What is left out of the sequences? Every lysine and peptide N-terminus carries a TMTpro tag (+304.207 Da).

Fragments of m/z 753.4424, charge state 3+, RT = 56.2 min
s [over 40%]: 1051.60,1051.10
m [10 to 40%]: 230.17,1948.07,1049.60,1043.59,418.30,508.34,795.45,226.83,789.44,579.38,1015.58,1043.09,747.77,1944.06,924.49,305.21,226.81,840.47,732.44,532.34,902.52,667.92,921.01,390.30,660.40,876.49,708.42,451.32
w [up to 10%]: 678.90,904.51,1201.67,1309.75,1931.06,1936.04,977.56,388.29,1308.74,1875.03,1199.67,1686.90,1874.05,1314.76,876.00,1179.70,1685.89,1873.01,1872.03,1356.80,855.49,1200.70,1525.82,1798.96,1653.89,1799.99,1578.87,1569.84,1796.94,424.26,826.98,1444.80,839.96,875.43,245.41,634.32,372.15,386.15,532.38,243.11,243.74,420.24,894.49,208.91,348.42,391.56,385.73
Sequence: LNQEIKESEAGK
Confidence: 0.99
Modified residues: only the fixed ones
Molecular formula: C80[13C]21H171N19[15N]6O31
Calculated mass: 2257.3099 Da
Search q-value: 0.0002
Assigned peaks:
451.32: y1
508.34: y2
579.38: y3
708.42: y4
795.45: y5
924.49: y6
1356.80: y7
678.90: y7++
921.01: y11++
418.30: b1
532.34: b2
660.40: b3
789.44: b4
902.52: b5
667.92: b6++
732.44: b7++
840.47: b9++
876.00: b10++
904.51: b11++
855.49: y10-NH3++
390.30: a1
747.77: prec-NH3+++
372.15: NQE internal
305.21: tag ion

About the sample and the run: The protein sample was treated with trypsin for digestion. MS/MS acquired on Orbitrap Fusion Lumos.